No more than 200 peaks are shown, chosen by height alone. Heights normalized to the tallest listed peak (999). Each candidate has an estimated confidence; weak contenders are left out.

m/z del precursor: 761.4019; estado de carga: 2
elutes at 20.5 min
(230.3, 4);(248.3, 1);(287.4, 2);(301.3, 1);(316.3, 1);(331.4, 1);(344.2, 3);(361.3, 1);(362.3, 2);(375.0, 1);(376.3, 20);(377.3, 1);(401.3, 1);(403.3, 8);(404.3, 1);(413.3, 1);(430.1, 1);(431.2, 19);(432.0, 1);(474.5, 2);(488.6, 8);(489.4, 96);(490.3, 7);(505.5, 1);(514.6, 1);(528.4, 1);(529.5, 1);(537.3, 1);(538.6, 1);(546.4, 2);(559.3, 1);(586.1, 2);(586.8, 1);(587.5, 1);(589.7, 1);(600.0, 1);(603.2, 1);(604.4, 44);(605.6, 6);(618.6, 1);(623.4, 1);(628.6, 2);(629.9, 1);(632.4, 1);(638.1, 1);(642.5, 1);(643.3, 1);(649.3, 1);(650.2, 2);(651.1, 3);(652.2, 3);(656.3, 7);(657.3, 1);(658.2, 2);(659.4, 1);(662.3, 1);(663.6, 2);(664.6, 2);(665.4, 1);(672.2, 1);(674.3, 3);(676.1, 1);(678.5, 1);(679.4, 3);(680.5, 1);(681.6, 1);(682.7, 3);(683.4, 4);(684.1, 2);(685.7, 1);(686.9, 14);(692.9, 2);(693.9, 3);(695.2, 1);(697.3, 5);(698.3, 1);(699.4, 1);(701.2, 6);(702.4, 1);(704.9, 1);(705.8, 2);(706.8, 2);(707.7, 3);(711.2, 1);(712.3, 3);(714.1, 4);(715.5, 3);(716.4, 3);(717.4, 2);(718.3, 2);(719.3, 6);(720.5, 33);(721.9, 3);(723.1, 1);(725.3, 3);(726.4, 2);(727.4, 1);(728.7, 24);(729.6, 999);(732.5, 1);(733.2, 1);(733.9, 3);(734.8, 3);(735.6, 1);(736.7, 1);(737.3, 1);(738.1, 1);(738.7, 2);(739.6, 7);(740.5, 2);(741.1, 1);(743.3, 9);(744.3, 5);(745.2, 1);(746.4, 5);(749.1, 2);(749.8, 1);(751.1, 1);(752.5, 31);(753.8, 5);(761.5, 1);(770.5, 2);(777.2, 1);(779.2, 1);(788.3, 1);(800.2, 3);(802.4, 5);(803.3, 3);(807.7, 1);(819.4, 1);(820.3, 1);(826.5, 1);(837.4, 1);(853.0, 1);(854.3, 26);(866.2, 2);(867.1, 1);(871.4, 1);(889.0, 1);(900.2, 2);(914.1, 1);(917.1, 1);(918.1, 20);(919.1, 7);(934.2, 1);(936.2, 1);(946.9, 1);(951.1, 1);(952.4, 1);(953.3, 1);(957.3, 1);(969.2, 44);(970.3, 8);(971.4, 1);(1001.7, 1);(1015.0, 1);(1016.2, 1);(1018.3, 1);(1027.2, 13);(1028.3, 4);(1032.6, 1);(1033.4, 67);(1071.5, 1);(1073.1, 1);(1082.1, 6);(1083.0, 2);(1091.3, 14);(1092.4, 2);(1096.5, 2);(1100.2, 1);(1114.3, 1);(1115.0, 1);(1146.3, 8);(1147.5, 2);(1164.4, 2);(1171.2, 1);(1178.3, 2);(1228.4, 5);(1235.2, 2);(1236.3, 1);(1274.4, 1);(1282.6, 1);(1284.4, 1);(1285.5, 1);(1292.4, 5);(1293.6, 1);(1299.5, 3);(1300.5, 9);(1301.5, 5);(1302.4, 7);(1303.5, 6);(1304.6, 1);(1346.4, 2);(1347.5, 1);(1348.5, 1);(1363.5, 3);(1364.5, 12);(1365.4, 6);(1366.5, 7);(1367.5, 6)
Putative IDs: {"[TMT6plex]-GGSPQM[Oxidation]DDIK[TMT6plex]": "fairly confident, 90%"}
Modified residues: a TMT 6/10/11-plex tag on the N-terminus, oxidation on M6 and a TMT 6/10/11-plex tag on K10 | Molecular formula: C58[13C]8H110N14[15N]2O22S | Intensity explained: 14% | Cleavages seen: 3 of 9 | From protein: Translation initiation factor eIF2B subunit epsilon (EIF2B5, Q13144) | Protein positions: 542-551 | Organism: Homo sapiens | Measured neutral mass: 1520.789 Da | Order taken from the database: G1-D7
Labelled peaks:
376.3 → y1
377.3 → y1 13C
489.4 → y2
490.3 → y2 13C
604.4 → y3
605.6 → y3 13C
752.5 → precursor-H2O 2+
1033.4 → b8

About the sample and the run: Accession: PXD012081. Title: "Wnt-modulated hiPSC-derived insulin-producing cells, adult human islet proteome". The analysed material came from Homo sapiens. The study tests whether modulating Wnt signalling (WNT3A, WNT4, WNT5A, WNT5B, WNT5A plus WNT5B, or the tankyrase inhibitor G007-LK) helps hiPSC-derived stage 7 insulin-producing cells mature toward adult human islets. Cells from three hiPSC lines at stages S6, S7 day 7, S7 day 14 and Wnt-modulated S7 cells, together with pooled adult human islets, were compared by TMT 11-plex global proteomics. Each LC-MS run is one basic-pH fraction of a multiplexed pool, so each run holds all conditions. Recorded for this sample: run type: fraction series; material: hiPSC-derived pancreatic endocrine cells and adult pancreatic islets (mixed in TMT pool); extract: basic pH reversed-phase peptide fraction. The digest was prepared with trypsin. Which instrument and fragmentation? Orbitrap Fusion and CID. Fragments were measured at unit resolution, so match them within 0.5 m/z.